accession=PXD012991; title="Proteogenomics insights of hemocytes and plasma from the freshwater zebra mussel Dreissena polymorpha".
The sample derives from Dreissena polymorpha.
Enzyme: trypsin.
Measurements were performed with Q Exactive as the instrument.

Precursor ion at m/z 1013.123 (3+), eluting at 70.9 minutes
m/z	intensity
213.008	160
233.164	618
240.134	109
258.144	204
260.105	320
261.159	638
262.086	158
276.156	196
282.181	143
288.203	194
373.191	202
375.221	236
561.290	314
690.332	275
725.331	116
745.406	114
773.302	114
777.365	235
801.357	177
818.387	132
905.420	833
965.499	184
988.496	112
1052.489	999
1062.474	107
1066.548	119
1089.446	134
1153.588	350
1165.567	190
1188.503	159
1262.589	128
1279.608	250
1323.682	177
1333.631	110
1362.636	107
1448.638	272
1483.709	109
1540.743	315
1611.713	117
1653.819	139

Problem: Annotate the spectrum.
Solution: 233.16 -> a2 | 258.14 -> y2-H2O | 261.16 -> b2 | 262.09 -> internal-M(+15.99)N | 276.16 -> y2 | 375.22 -> y3 | 561.29 -> y5 | 690.33 -> y6 | 801.36 -> y7-NH3 | 818.39 -> y7 | 905.42 -> y8 | 988.50 -> b10 | 1052.49 -> y9 | 1165.57 -> y10 | 1262.59 -> y11-NH3 | 1279.61 -> y11 | 1333.63 -> b13 | 1448.64 -> b14 | 1611.71 -> b15

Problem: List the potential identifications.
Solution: LFVGGVKDGDTEDDYM(+15.99)NLFSQEGEVEK (prob. 0.99)

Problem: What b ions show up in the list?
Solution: b2, b10, b13, b14 and b15.

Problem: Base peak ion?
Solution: That's y9 at m/z 1052.489, in other words the last 9 residues (FSQEGEVEK), charge 1+.

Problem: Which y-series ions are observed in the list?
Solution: y2, y3, y5, y6, y7, y8, y9, y10 and y11.